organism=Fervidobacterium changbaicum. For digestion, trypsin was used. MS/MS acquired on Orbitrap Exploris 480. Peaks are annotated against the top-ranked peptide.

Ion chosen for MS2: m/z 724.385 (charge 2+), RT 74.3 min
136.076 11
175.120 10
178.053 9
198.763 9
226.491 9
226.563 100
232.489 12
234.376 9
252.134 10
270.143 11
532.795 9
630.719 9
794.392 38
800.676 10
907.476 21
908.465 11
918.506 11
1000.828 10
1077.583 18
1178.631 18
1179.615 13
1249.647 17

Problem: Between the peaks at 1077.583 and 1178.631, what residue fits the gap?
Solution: gap=101.048; residue=threonine (T); residue mass=101.048

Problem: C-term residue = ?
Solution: The residue is arginine (R).

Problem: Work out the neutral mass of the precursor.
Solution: With 1.00728 as the proton mass, (m/z − 1.00728) × 2 = 1446.755 Da.

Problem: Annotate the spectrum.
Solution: y1 175.120; y6 794.392; y7 907.476; y9 1077.583; y10 1178.631; b3-H2O 252.134; immonium Y 136.076

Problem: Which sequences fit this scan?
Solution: TPATGIIPYMVQ(deam)R
How sure: 90%

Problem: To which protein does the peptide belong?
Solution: Ig-like domain (Group 3) (CBS1_04245, A0ABX5QRR5), residues 326 to 338.